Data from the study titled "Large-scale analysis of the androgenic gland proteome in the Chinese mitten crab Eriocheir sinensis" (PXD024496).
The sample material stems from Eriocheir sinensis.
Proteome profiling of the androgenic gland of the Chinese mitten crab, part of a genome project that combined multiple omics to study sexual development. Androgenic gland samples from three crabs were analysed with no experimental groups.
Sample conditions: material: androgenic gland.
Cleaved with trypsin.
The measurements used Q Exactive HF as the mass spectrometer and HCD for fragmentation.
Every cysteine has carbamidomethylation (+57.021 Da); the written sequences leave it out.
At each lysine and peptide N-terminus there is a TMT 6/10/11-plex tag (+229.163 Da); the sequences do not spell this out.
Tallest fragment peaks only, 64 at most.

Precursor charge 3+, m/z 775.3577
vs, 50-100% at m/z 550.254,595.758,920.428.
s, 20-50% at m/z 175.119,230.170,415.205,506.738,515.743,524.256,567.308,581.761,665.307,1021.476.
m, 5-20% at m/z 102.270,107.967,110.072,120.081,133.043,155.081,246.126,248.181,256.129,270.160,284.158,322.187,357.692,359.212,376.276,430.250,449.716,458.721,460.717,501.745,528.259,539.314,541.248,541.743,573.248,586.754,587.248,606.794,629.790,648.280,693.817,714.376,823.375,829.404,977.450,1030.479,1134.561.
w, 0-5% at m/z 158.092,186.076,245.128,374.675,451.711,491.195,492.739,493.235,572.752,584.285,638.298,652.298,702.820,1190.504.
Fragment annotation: 175.119 is y1 | 665.307 is y5 | 823.375 is y7 | 920.428 is y8 | 460.717 is y8^2+ | 1021.476 is y9 | 1134.561 is y10 | 359.212 is b1 | 430.250 is b2 | 567.308 is b3 | 284.158 is b3^2+ | 714.376 is b4 | 357.692 is b4^2+ | 829.404 is b5 | 415.205 is b5^2+ | 458.721 is b6^2+ | 1030.479 is b7 | 515.743 is b7^2+ | 1190.504 is b8 | 595.758 is b8^2+ | 652.298 is b9^2+ | 702.820 is b10^2+ | 158.092 is y1-NH3 | 648.280 is y5-NH3 | 374.675 is y6-H2O^2+ | 451.711 is y8-H2O^2+ | 449.716 is b6-H2O^2+ | 506.738 is b7-H2O^2+ | 586.754 is b8-H2O^2+ | 587.248 is b8-NH3^2+ | 693.817 is b10-H2O^2+ | 539.314 is a3 | 155.081 is int PG | 245.128 is int PF | 256.129 is int TPG | 491.195 is int PFMD | 110.072 is imm H | 120.081 is imm F | 133.043 is imm C(cam) | 230.170 is tag ion
Possible sequences:
#1 EAHFDSNCITPGTPFMDR (prob. 99%)
Mods: only the fixed ones
Elemental formula: C97[13C]4H151N26[15N]O32S2
Precursor error: -2.2 ppm
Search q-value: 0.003
Source protein: 5'-3' exoribonuclease 2 homolog (Xrn2, A0A2I6QAZ6)
Residues the ladder does not order: G12-T13, P14-D17